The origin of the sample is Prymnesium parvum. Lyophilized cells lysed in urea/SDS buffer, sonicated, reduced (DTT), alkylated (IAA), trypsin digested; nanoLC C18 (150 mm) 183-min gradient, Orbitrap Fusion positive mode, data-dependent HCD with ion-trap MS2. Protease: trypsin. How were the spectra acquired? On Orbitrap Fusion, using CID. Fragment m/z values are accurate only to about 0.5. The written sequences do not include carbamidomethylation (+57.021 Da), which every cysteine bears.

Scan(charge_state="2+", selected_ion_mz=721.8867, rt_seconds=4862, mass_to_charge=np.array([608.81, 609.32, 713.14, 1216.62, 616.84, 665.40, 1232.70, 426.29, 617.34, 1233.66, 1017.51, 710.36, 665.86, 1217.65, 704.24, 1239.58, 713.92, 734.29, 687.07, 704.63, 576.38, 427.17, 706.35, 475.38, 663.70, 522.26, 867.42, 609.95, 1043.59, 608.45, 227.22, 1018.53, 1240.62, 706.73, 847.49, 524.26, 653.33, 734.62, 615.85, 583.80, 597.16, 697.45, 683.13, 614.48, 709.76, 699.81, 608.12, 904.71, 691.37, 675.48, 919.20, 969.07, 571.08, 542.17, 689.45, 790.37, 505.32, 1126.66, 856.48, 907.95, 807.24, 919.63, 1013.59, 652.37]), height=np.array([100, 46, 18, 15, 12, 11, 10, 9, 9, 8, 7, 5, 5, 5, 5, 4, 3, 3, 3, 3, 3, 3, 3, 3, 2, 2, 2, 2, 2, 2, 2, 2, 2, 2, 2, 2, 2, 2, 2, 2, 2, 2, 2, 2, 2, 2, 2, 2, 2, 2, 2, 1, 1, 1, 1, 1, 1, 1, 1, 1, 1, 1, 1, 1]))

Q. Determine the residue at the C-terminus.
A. Residue: lysine (K).

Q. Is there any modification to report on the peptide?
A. Negative.

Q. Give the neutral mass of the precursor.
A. Subtract 1.00728 from the m/z and multiply the result by 2: 1441.759 Da.

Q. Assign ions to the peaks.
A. 475.38 is y5+ | 576.38 is y6+ | 1216.62 is y12+ | 608.81 is y12++ | 665.40 is y13++ | 227.22 is b2+ | 867.42 is b8+ | 1239.58 is b12+ | 713.14 is p-H2O++ | 1217.65 is y12+ isotope | 1240.62 is b12+ isotope

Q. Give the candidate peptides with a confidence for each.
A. ILPAEEDVTSAIGK (0.99)